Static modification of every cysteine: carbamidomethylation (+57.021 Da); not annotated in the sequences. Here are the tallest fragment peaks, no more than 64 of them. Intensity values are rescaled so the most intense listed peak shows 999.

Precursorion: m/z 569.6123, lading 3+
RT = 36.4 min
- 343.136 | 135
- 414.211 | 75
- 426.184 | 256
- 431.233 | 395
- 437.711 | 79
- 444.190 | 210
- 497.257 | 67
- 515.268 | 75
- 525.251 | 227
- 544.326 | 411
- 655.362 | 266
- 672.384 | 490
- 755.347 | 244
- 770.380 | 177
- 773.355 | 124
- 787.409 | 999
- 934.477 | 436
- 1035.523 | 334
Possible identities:
1. PGGMTVETFDQLQQR: 0.99
PTMs: none
Calculated mass: 1705.8094 Da
Cleavages seen: 7 of 14
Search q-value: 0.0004
Measured neutral mass: 1705.815 Da
Order not fixed by the main ion series: P1-T5, V6-E7, Q13-R15
Peak annotations: 414.211 -> y3-NH3, 426.184 -> b5-H2O, 431.233 -> y3, 444.190 -> b5, 525.251 -> b6-H2O, 544.326 -> y4, 655.362 -> y5-NH3, 672.384 -> y5, 755.347 -> b8-H2O, 770.380 -> y6-NH3, 773.355 -> b8, 787.409 -> y6, 934.477 -> y7, 1035.523 -> y8

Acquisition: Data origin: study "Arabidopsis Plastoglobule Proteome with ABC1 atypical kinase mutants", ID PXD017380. The sample comes from Arabidopsis thaliana. Proteolysis was carried out with trypsin. MS instrument: Q Exactive.